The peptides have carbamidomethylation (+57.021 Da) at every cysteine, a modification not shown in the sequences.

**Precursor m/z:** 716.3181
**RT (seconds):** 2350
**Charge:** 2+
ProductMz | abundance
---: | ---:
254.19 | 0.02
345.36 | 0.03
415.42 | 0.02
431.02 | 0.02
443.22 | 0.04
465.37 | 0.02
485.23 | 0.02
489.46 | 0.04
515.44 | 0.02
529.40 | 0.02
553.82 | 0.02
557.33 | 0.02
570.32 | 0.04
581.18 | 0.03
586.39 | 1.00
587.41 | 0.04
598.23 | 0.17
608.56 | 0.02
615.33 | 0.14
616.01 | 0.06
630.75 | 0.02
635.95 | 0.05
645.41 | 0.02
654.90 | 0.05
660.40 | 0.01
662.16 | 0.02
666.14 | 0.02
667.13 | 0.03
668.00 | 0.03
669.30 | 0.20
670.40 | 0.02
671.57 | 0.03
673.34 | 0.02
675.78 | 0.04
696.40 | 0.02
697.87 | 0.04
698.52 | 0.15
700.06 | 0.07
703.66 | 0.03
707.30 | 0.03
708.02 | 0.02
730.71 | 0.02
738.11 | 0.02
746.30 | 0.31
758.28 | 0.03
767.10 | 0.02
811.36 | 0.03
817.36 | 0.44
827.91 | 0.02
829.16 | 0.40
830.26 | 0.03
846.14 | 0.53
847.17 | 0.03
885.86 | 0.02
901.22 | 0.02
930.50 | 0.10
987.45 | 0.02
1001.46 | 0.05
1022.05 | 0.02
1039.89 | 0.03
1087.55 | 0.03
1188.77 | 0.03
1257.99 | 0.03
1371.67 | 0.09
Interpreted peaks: 586.39 (y5+) | 746.30 (y6+) | 817.36 (y7+) | 930.50 (y8+) | 1001.46 (y9+) | 615.33 (b6+) | 485.23 (b5-NH3+) | 598.23 (b6-NH3+) | 669.30 (b7-NH3+) | 707.30 (precursor-H2O++) | 670.40 (b7-NH3+ isotope)
Sequence: GNVCAIACPPGCR
Assignment confidence: 99%
Modifications: only the fixed ones; Calculated mass: 1430.6217 Da; Precursor mass error: -0.0 ppm; Backbone bonds with an ion: 5 of 12; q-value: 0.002; Observed mass: 1430.622 Da; Stretches of unproven order: G1-C4, P9-R13

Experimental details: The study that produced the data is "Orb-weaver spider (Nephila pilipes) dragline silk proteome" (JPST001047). Organism(s): Nephila pilipes. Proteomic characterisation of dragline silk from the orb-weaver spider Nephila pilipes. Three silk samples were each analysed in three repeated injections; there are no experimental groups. Sample conditions: material: dragline silk. Digested with trypsin. Recorded on LTQ Orbitrap. Fragment m/z values are accurate only to about 0.5.